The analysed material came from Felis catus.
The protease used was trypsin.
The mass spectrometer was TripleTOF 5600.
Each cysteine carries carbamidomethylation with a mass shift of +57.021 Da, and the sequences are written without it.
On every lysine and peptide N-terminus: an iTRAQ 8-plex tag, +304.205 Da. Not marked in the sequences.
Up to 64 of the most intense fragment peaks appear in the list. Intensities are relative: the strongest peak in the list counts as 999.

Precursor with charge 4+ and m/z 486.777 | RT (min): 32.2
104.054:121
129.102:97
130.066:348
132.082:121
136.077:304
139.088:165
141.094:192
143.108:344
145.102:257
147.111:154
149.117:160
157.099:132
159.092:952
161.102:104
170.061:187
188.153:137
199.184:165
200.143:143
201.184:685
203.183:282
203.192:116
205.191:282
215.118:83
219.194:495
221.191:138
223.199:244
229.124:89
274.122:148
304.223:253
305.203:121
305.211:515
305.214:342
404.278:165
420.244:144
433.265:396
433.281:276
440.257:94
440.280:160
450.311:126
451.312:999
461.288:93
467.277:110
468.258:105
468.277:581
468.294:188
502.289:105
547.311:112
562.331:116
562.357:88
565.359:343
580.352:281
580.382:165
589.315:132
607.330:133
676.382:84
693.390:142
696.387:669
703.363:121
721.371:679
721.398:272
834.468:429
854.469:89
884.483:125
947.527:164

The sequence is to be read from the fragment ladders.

Precursor m/z 486.777 at 4+ works out to 1943.079 Da neutral mass.

Start at 19.018 (water plus a proton) and follow the y series from the C-terminus:
y1 451.312: +432.294 = K(+304.21)
y2 565.359: +114.047 = N
y3 696.387: +131.028 = M
y5 884.483: +188.096 = a gap that fits S + T (order open)
Difference between MH+ and the last y ion: 1059.60 = a stretch that the mass alone does not identify

b ions in order from the N-terminus, measured from a proton (1.007):
b1 433.265: +432.258 = Q with the terminal +304.21
b3 607.330: +174.065 = possibly S + S
b4 721.371: +114.041 = N
b5 834.468: +113.097 = L/I

From b 834.468, y 884.483 and the neutral mass: 226.14 = a stretch that the mass alone does not identify

Reading, N- to C-terminus: Q(174.065 Da)NL(226.14 Da)(188.096 Da)MNK (unresolved stretches are given as masses). L is written for L/I.

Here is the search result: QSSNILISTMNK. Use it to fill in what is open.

174.065: SS, 174.064 by calculation
226.14: LI, 226.168 by calculation
188.096: ST, 188.080 by calculation
The whole peptide comes to 1943.097 Da, against 1943.079 measured.

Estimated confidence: 99%
Peak labels:
104.05 imm(M)
305.21 cleaved tag
433.27 b1
451.31 y1
502.29 b2-H2O
547.31 y7-NH3++
565.36 y2
589.32 b3-H2O
607.33 b3
696.39 y3
703.36 b4-H2O
721.37 b4
834.47 b5
884.48 y5
947.53 b6